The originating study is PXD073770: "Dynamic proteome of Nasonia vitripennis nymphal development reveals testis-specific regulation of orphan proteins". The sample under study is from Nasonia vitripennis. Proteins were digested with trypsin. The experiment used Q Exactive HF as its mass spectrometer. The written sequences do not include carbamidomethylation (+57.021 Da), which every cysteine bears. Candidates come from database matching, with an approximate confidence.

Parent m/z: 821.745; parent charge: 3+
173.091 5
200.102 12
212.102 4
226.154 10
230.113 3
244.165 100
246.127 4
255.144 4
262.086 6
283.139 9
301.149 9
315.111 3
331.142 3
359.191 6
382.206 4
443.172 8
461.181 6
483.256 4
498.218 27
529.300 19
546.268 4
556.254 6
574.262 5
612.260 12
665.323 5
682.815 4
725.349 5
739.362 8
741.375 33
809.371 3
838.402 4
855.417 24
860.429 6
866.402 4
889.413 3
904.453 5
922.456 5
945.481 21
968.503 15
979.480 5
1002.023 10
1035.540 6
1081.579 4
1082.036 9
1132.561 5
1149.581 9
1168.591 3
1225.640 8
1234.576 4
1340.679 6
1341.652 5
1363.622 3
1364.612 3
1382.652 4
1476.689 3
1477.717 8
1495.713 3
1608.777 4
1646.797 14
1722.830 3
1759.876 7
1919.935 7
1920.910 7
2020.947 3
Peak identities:
y2 +PK 244.165
y3 +D 359.191
y5 +GI 529.300
y7 +PD 741.375
y8 +N 855.417
y9 +I 968.503
y10 +I 1081.579
y12 +GS 1225.640
y13 +D 1340.679
y14 +H 1477.717
y14++ 739.362
y16++ +IE 860.429
y18++ +GI 945.481
y19++ +I 1002.023
y20++ +C 1082.036
y21++ +T 1132.561
b3 +AGA 200.102
b4 +T 301.149
b5 +C 461.181
b6 +I 574.262
b15 1495.713
b17 +IN 1722.830
y2-H2O 226.154
b4-H2O 283.139
b5-H2O 443.172
b6-H2O 556.254
b14-H2O 1364.612
b14-H2O++ 682.815
a6 546.268
int. AT 173.091
int. NP 212.102
int. GAT 230.113
int. TC 262.086
int. CIG 331.142
int. PDGID 498.218
Interpretation: AGATCIGIIEHDGSIINPDGIDPK 99%
Mods: only the fixed ones; Elemental formula: C105H171N29O37S; Calculated mass: 2462.2111 Da; Intensity explained: 74%; Bonds covered: 15 of 23; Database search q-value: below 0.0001; From protein: glutamate dehydrogenase [NAD(P)(+)] (100123602, A0A7M7GH58); Location: 313-336; Taxon: Nasonia vitripennis